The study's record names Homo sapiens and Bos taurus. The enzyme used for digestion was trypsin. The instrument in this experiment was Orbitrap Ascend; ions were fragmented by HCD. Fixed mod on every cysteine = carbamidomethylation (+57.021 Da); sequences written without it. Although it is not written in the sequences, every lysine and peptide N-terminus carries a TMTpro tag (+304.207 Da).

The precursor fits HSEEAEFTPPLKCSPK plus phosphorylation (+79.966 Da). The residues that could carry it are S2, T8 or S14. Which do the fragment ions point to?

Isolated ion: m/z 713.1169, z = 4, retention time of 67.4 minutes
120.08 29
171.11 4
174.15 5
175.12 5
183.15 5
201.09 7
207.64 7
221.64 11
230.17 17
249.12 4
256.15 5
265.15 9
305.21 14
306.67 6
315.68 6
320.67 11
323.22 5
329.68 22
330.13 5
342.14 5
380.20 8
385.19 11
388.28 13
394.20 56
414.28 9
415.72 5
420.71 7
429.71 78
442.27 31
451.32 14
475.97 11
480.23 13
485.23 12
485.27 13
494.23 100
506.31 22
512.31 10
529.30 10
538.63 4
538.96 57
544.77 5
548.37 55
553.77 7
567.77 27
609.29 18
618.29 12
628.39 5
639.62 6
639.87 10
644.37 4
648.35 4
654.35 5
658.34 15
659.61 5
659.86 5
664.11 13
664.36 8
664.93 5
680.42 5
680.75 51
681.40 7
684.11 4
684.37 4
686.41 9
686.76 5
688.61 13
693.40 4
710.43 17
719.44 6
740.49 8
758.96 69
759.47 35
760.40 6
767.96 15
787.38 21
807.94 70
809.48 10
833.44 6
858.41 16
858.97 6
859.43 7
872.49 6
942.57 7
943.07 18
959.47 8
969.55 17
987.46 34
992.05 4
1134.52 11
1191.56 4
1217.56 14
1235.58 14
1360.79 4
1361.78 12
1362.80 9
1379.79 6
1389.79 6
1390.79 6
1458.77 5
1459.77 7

Site assignment: S14 (HSEEAEFTPPLKCS[+79.9663]PK). When tested against y8^3 at 538.96, y8^2 at 807.94 and b8 at 1235.58, the placement at S14 holds and the placement at T8 does not. Ion(s) b5^2 at 429.71, b6^2 at 494.23 and y8^2 at 807.94: match for S14, no match for S2.

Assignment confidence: firm
Interpreted peaks:
m/z 451.32: y1
m/z 548.37: y2
m/z 654.35: y5^2
m/z 807.94: y8^2
m/z 538.96: y8^3
m/z 442.27: b1
m/z 221.64: b1^2
m/z 529.30: b2
m/z 265.15: b2^2
m/z 658.34: b3
m/z 329.68: b3^2
m/z 787.38: b4
m/z 394.20: b4^2
m/z 429.71: b5^2
m/z 987.46: b6
m/z 494.23: b6^2
m/z 1134.52: b7
m/z 567.77: b7^2
m/z 1235.58: b8
m/z 618.29: b8^2
m/z 710.43: y7-H3PO4^2
m/z 758.96: y8-H3PO4^2
m/z 809.48: y9-H3PO4^2
m/z 256.15: b2-H2O^2
m/z 320.67: b3-H2O^2
m/z 385.19: b4-H2O^2
m/z 420.71: b5-H2O^2
m/z 485.23: b6-H2O^2
m/z 1217.56: b8-H2O
m/z 609.29: b8-H2O^2
m/z 1191.56: b15-NH3^2
m/z 414.28: a1
m/z 959.47: a6
m/z 201.09: EA internal
m/z 249.12: FT internal
m/z 330.13: EEA internal
m/z 740.49: PPLK internal
m/z 120.08: immonium F
m/z 305.21: whole tag